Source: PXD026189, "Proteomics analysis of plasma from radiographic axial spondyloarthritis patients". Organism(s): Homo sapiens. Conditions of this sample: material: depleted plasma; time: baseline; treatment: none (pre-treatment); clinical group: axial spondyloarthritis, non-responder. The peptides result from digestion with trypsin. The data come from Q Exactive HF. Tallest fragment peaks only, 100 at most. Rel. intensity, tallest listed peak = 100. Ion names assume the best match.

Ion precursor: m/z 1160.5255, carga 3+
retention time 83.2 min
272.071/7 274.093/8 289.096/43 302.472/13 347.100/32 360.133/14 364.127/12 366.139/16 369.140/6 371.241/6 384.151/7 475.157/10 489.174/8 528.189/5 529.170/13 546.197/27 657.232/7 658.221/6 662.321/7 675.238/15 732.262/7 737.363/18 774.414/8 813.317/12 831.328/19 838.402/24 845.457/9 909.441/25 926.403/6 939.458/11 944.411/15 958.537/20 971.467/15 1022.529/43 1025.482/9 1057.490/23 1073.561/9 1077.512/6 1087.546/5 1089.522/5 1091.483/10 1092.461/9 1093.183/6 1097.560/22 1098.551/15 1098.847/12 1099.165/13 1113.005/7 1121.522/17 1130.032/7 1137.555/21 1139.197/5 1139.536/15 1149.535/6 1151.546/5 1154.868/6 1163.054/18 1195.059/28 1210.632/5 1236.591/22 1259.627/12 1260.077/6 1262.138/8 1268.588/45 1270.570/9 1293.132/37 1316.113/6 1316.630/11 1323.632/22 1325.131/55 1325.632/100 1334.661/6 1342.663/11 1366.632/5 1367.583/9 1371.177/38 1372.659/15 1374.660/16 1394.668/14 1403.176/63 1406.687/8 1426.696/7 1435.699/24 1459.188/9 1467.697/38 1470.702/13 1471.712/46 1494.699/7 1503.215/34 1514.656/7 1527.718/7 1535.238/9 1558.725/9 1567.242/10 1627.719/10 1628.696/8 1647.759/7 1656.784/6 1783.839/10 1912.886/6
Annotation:
- y6, 737.363
- y7, 838.402
- y8, 909.441
- y9, 1022.529
- y10, 1137.555
- y11, 1323.632
- y11^2, 662.321
- y12, 1470.702
- y13, 1656.784
- y15^2, 971.467
- y17^2, 1057.490
- y18^2, 1121.522
- y19^2, 1195.059
- y20^2, 1268.588
- y21^2, 1325.131
- y22^2, 1374.660
- y23^2, 1403.176
- y24^2, 1467.697
- y25^2, 1503.215
- y26^2, 1567.242
- b3, 347.100
- b4, 475.157
- b5, 546.197
- b6, 675.238
- b7, 732.262
- b8, 831.328
- b9, 944.411
- b10, 1091.483
- y7-CH4SO, 774.414
- y10-CH4SO, 1073.561
- y18-CH4SO^2, 1089.522
- y18-NH3^2, 1113.005
- y19-CH4SO^2, 1163.054
- y20-CH4SO^2, 1236.591
- y20-NH3^2, 1260.077
- y21-CH4SO^2, 1293.132
- y21-H2O^2, 1316.113
- y22-CH4SO^2, 1342.663
- y23-CH4SO^2, 1371.177
- y23-NH3^2, 1394.668
- y24-CH4SO^2, 1435.699
- y24-NH3^2, 1459.188
- y25-NH3^2, 1494.699
- y26-CH4SO^2, 1535.238
- y26-NH3^2, 1558.725
- b5-H2O, 528.189
- b5-NH3, 529.170
- b6-H2O, 657.232
- b8-H2O, 813.317
- b9-H2O, 926.403
- precursor-CH4SO^3, 1139.197
- C[Carbamidomethyl]Q internal, 289.096
- C[Carbamidomethyl]QA internal, 360.133
- EC[Carbamidomethyl]QA internal, 489.174
- precursor-CH4SO^3+i, 1139.536
- y21^2+i, 1325.632
Best match: GEC[Carbamidomethyl]QAEGVLFFQGDREWFWDLATGTM[Oxidation]KER
Conf.: confident
PTMs: carbamidomethylation on C3 and oxidation on M26
Elemental formula: C154H223N41O48S2
Monoisotopic mass: 3478.5711 Da
Matched intensity: 72%
Backbone bonds with an ion: 19 of 28
Precursor neutral mass: 3478.555 Da